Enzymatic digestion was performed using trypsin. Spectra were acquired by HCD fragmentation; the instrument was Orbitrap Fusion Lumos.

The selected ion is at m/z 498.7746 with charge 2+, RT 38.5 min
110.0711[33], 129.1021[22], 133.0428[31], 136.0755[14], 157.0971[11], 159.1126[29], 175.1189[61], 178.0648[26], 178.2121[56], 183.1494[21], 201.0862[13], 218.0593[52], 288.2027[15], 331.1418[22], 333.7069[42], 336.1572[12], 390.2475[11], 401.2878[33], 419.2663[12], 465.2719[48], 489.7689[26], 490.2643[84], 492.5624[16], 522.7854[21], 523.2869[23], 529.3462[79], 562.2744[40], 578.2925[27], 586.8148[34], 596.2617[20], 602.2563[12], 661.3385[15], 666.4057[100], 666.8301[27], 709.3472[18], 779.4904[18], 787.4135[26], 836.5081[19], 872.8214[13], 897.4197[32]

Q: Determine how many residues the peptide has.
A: It has 8 residues.

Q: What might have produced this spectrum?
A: C(+57.02)GLHQLLR, very strong, 99%

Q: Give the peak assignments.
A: 666.41 y5 | 490.26 prec-NH3++ | 529.35 y4 | 175.12 y1 | 218.06 b2 | 333.71 y5++ | 401.29 y3 | 110.07 imm H | 133.04 a1 | 489.77 prec-H2O++ | 331.14 b3 | 596.26 b5 | 836.51 y7 | 709.35 b6 | 779.49 y6 | 288.20 y2 | 390.25 y6++

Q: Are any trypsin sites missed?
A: Missed sites: 0.

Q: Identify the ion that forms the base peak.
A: That peak, m/z 666.4057, is y5: the last 5 residues (HQLLR), charge 1+.

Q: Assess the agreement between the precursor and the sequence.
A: By calculation the m/z is 498.7740, which means an error of +1.2 ppm.

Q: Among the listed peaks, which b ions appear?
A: b2, b3, b5 and b6.